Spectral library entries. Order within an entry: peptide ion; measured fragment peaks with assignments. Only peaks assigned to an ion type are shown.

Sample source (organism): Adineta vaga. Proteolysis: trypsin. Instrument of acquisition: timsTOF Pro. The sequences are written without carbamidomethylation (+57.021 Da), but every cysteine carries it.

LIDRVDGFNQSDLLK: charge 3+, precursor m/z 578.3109
260.196 : 9 y2
316.150 : 14 internal SDL
373.281 : 18 y3
486.232 : 16 internal DRVD
488.311 : 19 y4
575.339 : 61 y5
672.320 : 10 b12-NH3^2+
686.370 : 27 y6-NH3
703.403 : 36 y6
712.398 : 38 b6
745.375 : 51 y13-NH3^2+
745.871 : 62 y13-NH3^2+ isotope
753.881 : 91 y13^2+
769.422 : 100 b7
800.423 : 10 y7-NH3
801.422 : 27 y14-H2O^2+
801.916 : 47 y14-NH3^2+
810.425 : 70 y14^2+
817.443 : 53 y7
898.474 : 15 b8-H2O
916.493 : 63 b8
1030.532 : 16 b9
Match probability: 0.99

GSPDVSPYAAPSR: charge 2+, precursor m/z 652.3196
213.086 : 3 internal PD
312.156 : 10 internal PDV
357.141 : 8 b4
359.205 : 7 y3
399.187 : 14 internal SPDV
428.214 : 9 a5
430.242 : 16 y4
438.199 : 6 b5-H2O
456.212 : 18 b5
501.282 : 6 y5
525.234 : 9 b6-H2O
543.242 : 14 b6
580.292 : 77 y11^2+
643.312 : 7 p-H2O^2+
664.346 : 8 y6
761.394 : 100 y7
831.406 : 3 y8-NH3
848.427 : 96 y8
874.404 : 3 b9
927.422 : 3 b10-H2O
947.494 : 23 y9
1062.514 : 10 y10
1159.572 : 7 y11
Match probability: 0.99

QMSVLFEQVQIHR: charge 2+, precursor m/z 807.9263
329.127 : 11 b3-H2O
425.265 : 15 y3
428.196 : 24 b4-H2O
429.177 : 33 b4-NH3
446.211 : 25 b4
541.281 : 19 b5-H2O
542.266 : 39 b5-NH3
553.318 : 31 y4
559.292 : 20 b5
635.364 : 12 y5-NH3
652.388 : 27 y5
678.373 : 12 y11^2+
763.422 : 10 y6-NH3
780.449 : 51 y6
798.921 : 78 p-H2O^2+
799.416 : 97 p-NH3^2+
818.385 : 14 b7-NH3
909.487 : 100 y7
1056.557 : 80 y8
1169.642 : 37 y9
Match probability: 0.99

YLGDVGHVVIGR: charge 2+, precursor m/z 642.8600
232.143 : 5 y2
249.162 : 27 a2
277.154 : 14 b2
286.142 : 10 internal LGD
340.714 : 6 y6^2+
345.223 : 14 y3
369.226 : 6 y7^2+
418.758 : 7 y8^2+
444.296 : 33 y4
449.204 : 22 b4
476.274 : 10 y9^2+
504.784 : 29 y10^2+
505.287 : 35 y10^2+ isotope
543.360 : 57 y5
561.326 : 54 y11^2+
633.853 : 12 p-H2O^2+
680.419 : 28 y6
714.361 : 9 a7
737.444 : 100 y7
742.353 : 16 b7
813.425 : 10 a8
836.513 : 59 y8
841.427 : 11 b8
940.487 : 6 b9
1008.561 : 97 y10
1053.569 : 5 b10
1121.644 : 9 y11
Match probability: 0.99